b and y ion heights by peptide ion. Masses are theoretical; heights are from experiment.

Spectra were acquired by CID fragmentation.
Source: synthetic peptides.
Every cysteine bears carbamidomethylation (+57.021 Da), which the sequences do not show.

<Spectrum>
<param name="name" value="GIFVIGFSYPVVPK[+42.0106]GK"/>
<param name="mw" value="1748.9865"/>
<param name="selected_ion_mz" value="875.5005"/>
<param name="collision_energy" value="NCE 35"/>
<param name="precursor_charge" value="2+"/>
<peak_mz>318.181 374.240 417.250 465.276 471.293 508.792 530.334 570.361 582.327 587.355 667.379 669.429 716.914 734.424 766.482 773.937 790.448 802.448 821.456 929.545 984.519 1016.578 1163.646 1180.640 1220.667 1279.708 1333.751 1432.820 1546.867 1603.888</peak_mz>
<RelativeIntensity>4 2 7 1 100 1 14 9 2 7 7 1 17 32 70 8 16 10 25 38 28 24 17 9 28 66 11 5 10 1</RelativeIntensity>
<ion>"b3" "y3" "b4" "y8^2" "y4" "y9^2" "b5" "y5" "y10^2" "b6" "y12^2" "y6" "y13^2" "b7" "y7" "b14^2" "y14^2" "b15^2" "b8" "y8" "b9" "y9" "y10" "b11" "y11" "b12" "y12" "y13" "b14" "b15"</ion>
</Spectrum>

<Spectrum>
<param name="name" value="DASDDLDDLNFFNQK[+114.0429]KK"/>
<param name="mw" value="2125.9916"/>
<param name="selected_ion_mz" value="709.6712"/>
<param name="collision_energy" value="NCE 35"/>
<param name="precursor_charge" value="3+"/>
<peak_mz>274.103 380.227 389.130 453.761 504.157 527.296 584.317 617.241 640.859 698.373 732.268 755.886 812.428 869.942 927.455</peak_mz>
<RelativeIntensity>4 1 3 2 4 4 4 6 5 40 1 89 20 27 100</RelativeIntensity>
<ion>"b3" "y5^2" "b4" "y6^2" "b5" "y7^2" "y8^2" "b6" "y9^2" "y10^2" "b7" "y11^2" "y12^2" "y13^2" "y14^2"</ion>
</Spectrum>

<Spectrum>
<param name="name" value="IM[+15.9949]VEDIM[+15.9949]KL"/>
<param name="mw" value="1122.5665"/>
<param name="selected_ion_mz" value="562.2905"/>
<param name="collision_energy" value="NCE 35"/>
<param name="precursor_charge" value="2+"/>
<peak_mz>260.197 261.127 360.195 407.232 489.238 496.743 505.748 520.316 604.265 635.343 717.349 764.386 863.454 864.384 992.479 1010.490</peak_mz>
<RelativeIntensity>12 24 12 10 9 34 24 12 13 13 7 30 100 58 5 5</RelativeIntensity>
<ion>"y2" "b2" "b3" "y3" "b4" "b8^2" "y8^2" "y4" "b5" "y5" "b6" "y6" "y7" "b7" "b8" "y8"</ion>
</Spectrum>

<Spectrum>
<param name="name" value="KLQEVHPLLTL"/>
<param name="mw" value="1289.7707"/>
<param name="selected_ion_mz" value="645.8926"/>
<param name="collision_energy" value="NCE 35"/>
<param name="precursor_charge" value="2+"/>
<peak_mz>233.150 242.186 346.234 368.211 370.245 416.737 459.318 473.279 499.287 529.821 556.370 580.345 598.356 693.429 735.415 792.498 921.540 945.552 1049.599 1058.636 1162.683</peak_mz>
<RelativeIntensity>3 2 2 1 2 3 23 39 3 100 40 55 13 14 61 3 4 17 5 9 7</RelativeIntensity>
<ion>"y2" "b2" "y3" "b6^2" "b3" "b7^2" "y4" "b8^2" "b4" "b9^2" "y5" "b10^2" "b5" "y6" "b6" "y7" "y8" "b8" "y9" "b9" "y10"</ion>
</Spectrum>

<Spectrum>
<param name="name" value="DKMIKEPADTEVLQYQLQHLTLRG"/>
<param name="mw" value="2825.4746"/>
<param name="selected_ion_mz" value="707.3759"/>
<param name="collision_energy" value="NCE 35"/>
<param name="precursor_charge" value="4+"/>
<peak_mz>244.129 345.224 348.711 373.199 375.170 412.741 421.726 446.272 453.227 457.244 469.283 488.254 490.612 514.758 523.635 533.312 559.356 565.282 566.649 600.332 614.844 616.349 629.803 638.674 662.353 668.343 678.873 694.704 696.415 735.879 737.718 745.391 756.716 780.417 784.949 794.411 799.908 818.111 824.474 828.093 849.470 861.792 865.788 881.440 899.994 913.481 937.558 945.469 957.508 993.026 1002.011 1028.508 1041.553 1065.616 1106.074 1170.121 1228.680 1258.598 1357.667</peak_mz>
<RelativeIntensity>2 1 3 3 5 2 1 6 1 2 5 10 5 10 5 9 4 5 1 4 30 8 24 1 3 5 89 26 14 74 3 7 6 19 52 3 13 29 8 15 23 100 3 4 26 4 6 5 15 5 3 4 21 3 10 4 2 3 2</RelativeIntensity>
<ion>"b2" "y3" "y6^2" "b6^2" "b3" "y7^2" "b7^2" "y4" "b12^3" "b8^2" "y8^2" "b4" "y12^3" "b9^2" "y13^3" "y9^2" "y5" "b10^2" "y14^3" "y15^3" "y10^2" "b5" "b11^2" "y16^3" "y17^3" "b17^3" "y11^2" "y18^3" "y6" "b13^2" "y19^3" "b6" "b19^3" "y20^3" "y13^2" "b20^3" "b14^2" "y21^3" "y7" "b21^3" "y14^2" "y22^3" "b22^3" "b15^2" "y15^2" "b8" "y8" "b16^2" "y16^2" "y17^2" "b17^2" "b9" "y18^2" "y9" "y19^2" "y20^2" "y10" "b11" "b12"</ion>
</Spectrum>